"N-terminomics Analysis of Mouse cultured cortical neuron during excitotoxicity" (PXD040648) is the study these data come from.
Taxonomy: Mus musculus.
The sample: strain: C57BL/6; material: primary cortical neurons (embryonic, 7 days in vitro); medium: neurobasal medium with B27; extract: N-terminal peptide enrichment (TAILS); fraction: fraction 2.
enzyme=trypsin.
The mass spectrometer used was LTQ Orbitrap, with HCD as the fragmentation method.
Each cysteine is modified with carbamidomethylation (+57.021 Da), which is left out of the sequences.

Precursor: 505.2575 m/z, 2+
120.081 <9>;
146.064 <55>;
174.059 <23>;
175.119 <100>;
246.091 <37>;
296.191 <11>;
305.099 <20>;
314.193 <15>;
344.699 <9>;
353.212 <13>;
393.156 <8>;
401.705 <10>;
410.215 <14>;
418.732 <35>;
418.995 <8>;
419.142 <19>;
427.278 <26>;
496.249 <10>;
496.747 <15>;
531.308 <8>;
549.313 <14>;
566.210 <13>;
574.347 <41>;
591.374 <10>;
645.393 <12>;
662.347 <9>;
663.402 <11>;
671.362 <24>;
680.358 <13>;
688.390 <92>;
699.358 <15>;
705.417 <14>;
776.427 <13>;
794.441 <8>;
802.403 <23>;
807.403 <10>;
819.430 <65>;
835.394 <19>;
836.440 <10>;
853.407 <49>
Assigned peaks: 175.12 y1 +R, 591.37 y4 +FLR, 296.19 y4++, 705.42 y5 +N, 353.21 y5++, 418.73 y6++ +M, 174.06 b1 +[Acetyl]-M, 305.10 b2 +M, 419.14 b3 +N, 566.21 b4 +F, 835.39 b6 +LR, 314.19 y2-NH3, 427.28 y3-NH3, 574.35 y4-NH3, 688.39 y5-NH3, 344.70 y5-NH3++, 819.43 y6-NH3, 410.22 y6-NH3++, 146.06 a1, 807.40 a6, 496.25 p-H2O++, 496.75 p-NH3++, 246.09 int(MN), 531.31 int(NFLR), 120.08 imm. F
Sequences that fit: {"[Acetyl]-MMNFLRR": "99%"}
Formula: C43H72N14O10S2
Precursor error: +0.7 ppm
Protein match: Synapsin-2 (Syn2, Q64332)
Residues: 1-7
Species: Mus musculus
Measured neutral mass: 1008.500 Da